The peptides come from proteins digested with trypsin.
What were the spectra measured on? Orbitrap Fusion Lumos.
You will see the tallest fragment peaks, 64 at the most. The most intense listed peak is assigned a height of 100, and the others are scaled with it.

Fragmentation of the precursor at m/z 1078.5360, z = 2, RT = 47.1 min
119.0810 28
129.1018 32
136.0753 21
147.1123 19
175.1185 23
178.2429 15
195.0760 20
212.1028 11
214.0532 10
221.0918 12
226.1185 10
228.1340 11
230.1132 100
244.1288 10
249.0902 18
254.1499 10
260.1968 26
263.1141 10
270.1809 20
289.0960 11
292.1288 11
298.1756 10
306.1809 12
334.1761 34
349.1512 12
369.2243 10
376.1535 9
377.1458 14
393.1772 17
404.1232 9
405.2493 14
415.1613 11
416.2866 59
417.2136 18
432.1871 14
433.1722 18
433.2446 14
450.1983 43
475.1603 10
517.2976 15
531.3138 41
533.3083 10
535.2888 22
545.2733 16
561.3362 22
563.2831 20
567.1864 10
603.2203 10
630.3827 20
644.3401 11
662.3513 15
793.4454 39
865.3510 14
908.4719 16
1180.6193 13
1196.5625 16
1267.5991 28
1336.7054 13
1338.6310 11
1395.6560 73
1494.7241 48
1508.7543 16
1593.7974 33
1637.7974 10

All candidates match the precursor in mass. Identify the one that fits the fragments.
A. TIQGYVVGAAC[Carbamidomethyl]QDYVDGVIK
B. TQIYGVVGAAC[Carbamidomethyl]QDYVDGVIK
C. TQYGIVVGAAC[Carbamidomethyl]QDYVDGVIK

Selected: C, TQYGIVVGAAC[Carbamidomethyl]QDYVDGVIK.

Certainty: firm, 99%
Annotation: y1-H2O at 129.1018, Imm-Y at 136.0753, y1 at 147.1123, b2-H2O at 212.1028, int(YG) at 221.0918, int(VGA) at 228.1340, b2 at 230.1132, y2 at 260.1968, int(GIV) at 270.1809, int(C[Carbamidomethyl]Q) at 289.0960, int(QY) at 292.1288, int(YGI) at 334.1761, int(QYG) at 349.1512, b3-NH3 at 376.1535, b3 at 393.1772, int(C[Carbamidomethyl]QD) at 404.1232, y4 at 416.2866, b4-H2O at 432.1871, b4-NH3 at 433.1722, int(YGIV) at 433.2446, b4 at 450.1983, int(AC[Carbamidomethyl]QD) at 475.1603, y5 at 531.3138, a5 at 535.2888, b5-H2O at 545.2733, b5 at 563.2831, int(C[Carbamidomethyl]QDY) at 567.1864, y6 at 630.3827, b6-H2O at 644.3401, b6 at 662.3513, y7 at 793.4454, y8 at 908.4719, y10 at 1196.5625, y11 at 1267.5991, y12 at 1338.6310, y13 at 1395.6560, y14 at 1494.7241, y15 at 1593.7974